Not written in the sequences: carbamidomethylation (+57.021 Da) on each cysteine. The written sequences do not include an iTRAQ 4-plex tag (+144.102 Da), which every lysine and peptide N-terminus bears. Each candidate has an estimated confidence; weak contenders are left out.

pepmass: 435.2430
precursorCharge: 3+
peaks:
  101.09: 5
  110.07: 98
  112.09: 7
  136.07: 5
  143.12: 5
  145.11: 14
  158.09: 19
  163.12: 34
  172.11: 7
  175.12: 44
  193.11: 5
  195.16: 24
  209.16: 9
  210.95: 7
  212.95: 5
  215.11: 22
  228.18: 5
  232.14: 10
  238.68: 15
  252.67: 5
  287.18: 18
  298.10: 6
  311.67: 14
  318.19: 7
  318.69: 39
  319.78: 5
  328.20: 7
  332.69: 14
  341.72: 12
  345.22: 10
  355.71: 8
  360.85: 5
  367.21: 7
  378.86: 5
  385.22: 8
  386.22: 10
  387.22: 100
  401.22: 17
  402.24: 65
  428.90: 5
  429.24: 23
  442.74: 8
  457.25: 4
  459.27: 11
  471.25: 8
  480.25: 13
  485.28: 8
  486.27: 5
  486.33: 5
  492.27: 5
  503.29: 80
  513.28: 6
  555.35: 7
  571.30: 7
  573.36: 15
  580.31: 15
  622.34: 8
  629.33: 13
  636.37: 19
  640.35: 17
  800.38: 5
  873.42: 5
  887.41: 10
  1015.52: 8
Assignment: KSCHTGLGR [99%]
Modifications: only the fixed ones; Chemical formula: C48[13C]6H94N18[15N]2O15S; Theoretical neutral mass: 1302.7070 Da; Precursor error: +0.1 ppm; Share of listed intensity explained: 57%; Bonds covered: 8 of 8; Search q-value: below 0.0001; Neutral mass: 1302.707 Da; Residues whose order the peaks leave open: none
Assignments: 110.07 -> H immonium, 112.09 -> R-NH3 immonium, 145.11 -> tag ion, 158.09 -> y1-NH3, 175.12 -> y1, 209.16 -> b1++, 215.11 -> y2-NH3, 232.14 -> y2, 252.67 -> b2++, 298.10 -> int(CH), 311.67 -> y6-H2O++, 328.20 -> y3-NH3, 332.69 -> b3++, 345.22 -> y3, 385.22 -> y4-NH3, 401.22 -> b4++, 402.24 -> y4, 429.24 -> parent-H2O+++, 442.74 -> b5-H2O++, 471.25 -> b6-H2O++, 480.25 -> b6++, 485.28 -> y5-H2O, 486.27 -> y5-NH3, 486.33 -> b2-H2O, 503.29 -> y5, 622.34 -> y6-H2O, 636.37 -> a3, 640.35 -> y6, 800.38 -> y7, 887.41 -> y8

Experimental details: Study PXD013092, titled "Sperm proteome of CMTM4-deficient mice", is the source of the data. The specimen is from Mus musculus. Sample conditions: material: sperm; itraq mix: Cmtm4 knockout and wild type. Digestion: trypsin. Spectra from Q Exactive.